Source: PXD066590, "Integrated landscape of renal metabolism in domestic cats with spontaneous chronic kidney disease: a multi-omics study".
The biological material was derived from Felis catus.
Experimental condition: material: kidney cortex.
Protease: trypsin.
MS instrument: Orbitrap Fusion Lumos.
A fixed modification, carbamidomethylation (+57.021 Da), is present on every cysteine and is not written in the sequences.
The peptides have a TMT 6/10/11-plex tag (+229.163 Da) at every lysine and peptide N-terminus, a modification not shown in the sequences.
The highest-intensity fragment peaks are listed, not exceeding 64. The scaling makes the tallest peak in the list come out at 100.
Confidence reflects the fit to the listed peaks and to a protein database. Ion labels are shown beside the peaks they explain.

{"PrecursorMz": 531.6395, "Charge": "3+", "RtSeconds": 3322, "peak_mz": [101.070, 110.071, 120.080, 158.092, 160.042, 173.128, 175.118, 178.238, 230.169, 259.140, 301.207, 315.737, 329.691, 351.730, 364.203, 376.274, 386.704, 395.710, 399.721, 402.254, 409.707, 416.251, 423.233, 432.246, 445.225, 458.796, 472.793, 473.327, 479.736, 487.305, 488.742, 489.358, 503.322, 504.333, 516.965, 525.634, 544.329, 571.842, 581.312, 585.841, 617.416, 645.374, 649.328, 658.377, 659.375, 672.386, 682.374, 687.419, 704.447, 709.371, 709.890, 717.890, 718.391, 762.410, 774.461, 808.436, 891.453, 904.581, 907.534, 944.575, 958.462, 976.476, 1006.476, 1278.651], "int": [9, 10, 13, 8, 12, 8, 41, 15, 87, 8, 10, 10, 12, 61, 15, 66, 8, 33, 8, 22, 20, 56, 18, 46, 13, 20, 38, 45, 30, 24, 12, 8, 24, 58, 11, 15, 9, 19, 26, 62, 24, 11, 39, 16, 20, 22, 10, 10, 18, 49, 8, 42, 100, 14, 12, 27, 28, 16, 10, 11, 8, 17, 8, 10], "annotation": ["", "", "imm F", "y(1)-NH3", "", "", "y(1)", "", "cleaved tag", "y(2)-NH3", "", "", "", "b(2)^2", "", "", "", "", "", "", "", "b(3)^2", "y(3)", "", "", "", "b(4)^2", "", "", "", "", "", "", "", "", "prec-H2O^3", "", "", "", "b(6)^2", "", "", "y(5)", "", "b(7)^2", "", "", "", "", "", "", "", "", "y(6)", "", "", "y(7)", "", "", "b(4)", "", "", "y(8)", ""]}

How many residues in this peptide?
9 amino acid residues.

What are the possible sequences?
- KDEIPEFTR - 0.99

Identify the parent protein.
NADPH--cytochrome P450 reductase (POR, A0ABI7WFQ3), residues 115 to 123.

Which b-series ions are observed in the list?
b2, b3, b4, b6 and b7.